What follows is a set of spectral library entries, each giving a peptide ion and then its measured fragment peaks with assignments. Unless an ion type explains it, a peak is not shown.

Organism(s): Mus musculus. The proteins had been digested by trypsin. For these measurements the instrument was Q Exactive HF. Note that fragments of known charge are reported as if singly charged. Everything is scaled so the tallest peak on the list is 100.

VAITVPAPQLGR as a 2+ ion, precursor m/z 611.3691
738.4257 <100> [y7]
367.2341 <16> [b4-H2O]
938.5412 <14> [y9]
171.1128 <6> [b2]
837.4942 <5> [y8]
175.1189 <5> [y1]
385.2442 <5> [b4]
268.1652 <5> [internal-VPA]
466.3019 <4> [b5-H2O]
484.3118 <3> [b5]
641.3738 <2> [y6]
Match confidence: 99%

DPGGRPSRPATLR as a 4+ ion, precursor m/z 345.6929
1167.6714 <100> [y11]
1264.7244 <62> [y12]
897.5277 <19> [y8]
557.3406 <9> [y5]
175.1192 <6> [y1]
185.0923 <6> [a2]
1150.6455 <5> [y11-NH3]
1247.7004 <4> [y12-NH3]
1110.6501 <4> [y10]
389.2512 <2> [y3]
288.2035 <2> [y2]
158.0927 <2> [y1-NH3]
271.1516 <1> [internal-GGR]
800.4743 <1> [y7]
1036.6025 <1> [y9-NH3]
460.2880 <1> [y4]
Match confidence: 99%